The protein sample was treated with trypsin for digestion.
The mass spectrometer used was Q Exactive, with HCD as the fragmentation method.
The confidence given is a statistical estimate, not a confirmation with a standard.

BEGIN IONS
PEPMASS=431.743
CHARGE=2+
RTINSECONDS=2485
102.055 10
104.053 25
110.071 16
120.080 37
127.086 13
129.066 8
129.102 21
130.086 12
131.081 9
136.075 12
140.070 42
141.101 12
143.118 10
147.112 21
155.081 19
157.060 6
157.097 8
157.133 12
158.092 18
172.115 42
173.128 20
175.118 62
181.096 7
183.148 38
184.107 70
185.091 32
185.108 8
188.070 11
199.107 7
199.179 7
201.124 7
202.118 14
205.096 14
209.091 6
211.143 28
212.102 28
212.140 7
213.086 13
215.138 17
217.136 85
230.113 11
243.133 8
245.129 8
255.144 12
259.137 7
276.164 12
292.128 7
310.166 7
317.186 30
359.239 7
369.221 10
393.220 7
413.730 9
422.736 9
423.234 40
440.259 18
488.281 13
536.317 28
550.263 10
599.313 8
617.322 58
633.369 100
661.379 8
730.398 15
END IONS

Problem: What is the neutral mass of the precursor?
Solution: 861.471 Da = 2 × (m/z − 1.00728).

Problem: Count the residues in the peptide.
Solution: The peptide has 7 residues.

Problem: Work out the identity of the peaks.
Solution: y1 at 175.12; y2 at 276.16; y3 at 423.23; y4 at 536.32; y5 at 633.37; y5^2 at 317.19; b2 at 230.11; y1-NH3 at 158.09; y2-NH3 at 259.14; b2-H2O at 212.10; b2-NH3 at 213.09; a2 at 202.12; parent-H2O^2 at 422.74; imm. F at 120.08

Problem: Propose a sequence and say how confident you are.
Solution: QTPLFTR - very strong, 99%

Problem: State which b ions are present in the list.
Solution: b2.

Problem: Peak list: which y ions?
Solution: y1, y2, y3, y4 and y5.